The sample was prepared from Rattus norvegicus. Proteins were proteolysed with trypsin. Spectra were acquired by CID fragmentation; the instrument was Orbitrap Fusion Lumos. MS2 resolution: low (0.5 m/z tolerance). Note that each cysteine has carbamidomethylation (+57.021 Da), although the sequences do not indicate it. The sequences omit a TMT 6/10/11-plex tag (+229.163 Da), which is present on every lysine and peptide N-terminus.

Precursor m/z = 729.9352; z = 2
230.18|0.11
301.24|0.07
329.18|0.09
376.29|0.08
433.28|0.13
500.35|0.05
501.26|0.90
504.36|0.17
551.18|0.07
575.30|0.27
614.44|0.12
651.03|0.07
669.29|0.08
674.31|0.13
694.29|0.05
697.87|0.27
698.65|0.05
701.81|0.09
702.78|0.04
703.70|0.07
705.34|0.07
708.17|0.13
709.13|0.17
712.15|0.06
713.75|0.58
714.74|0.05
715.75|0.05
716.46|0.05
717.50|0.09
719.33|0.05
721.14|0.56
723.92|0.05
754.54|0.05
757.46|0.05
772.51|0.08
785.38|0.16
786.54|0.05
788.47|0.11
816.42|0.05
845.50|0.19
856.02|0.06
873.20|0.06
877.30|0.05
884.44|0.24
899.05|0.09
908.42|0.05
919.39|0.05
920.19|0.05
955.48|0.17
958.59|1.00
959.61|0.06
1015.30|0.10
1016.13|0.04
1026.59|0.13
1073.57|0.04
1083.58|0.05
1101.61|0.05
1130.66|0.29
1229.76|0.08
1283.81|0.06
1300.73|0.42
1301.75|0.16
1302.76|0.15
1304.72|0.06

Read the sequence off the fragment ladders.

At charge 2+, a precursor m/z of 729.9352 gives a neutral mass of 1457.856 Da.

y ions in order from the C-terminus, measured from water plus a proton (19.018):
y1 376.29: +357.27 = K(+229.16)
y2 433.28: +56.99 = G
y3 504.36: +71.08 = A
y4 575.30: +70.94 = A
y5 674.31: +99.01 = V
y6 788.47: +114.16 = N
y7 845.50: +57.03 = G
y8 958.59: +113.09 = L/I
y9 1073.57: +114.98 = D
y10 1130.66: +57.09 = G
Gap from the last y ion to MH+: 328.20 = V with the terminal +229.16

Beginning at a proton (1.007), read the b ions from the N-terminus:
b1 329.18: +328.17 = V with the terminal +229.16
b3 501.26: +172.08 = possibly A + T, or D + G
b4 614.44: +113.18 = L/I
b6 785.38: +170.94 = possibly G + N
b7 884.44: +99.06 = V
b8 955.48: +71.04 = A
b9 1026.59: +71.11 = A
b10 1083.58: +56.99 = G
From the end of the b ladder to the whole peptide (MH+, less water): 357.27 = K(+229.16)

Assigned peptide VGDLGNVAAGK, theoretical mass 1457.861 Da. The masses do not tell L from I, so that choice is not read from the ladders.

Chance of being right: 99%
Fragment annotation: 301.24: a1; 329.18: b1; 376.29: y1; 433.28: y2; 501.26: b3; 504.36: y3; 575.30: y4; 614.44: b4; 674.31: y5; 721.14: parent-H2O 2+; 757.46: a6; 785.38: b6; 786.54: b6 isotope; 788.47: y6; 845.50: y7; 884.44: b7; 955.48: b8; 958.59: y8; 959.61: y8 isotope; 1026.59: b9; 1073.57: y9; 1083.58: b10; 1130.66: y10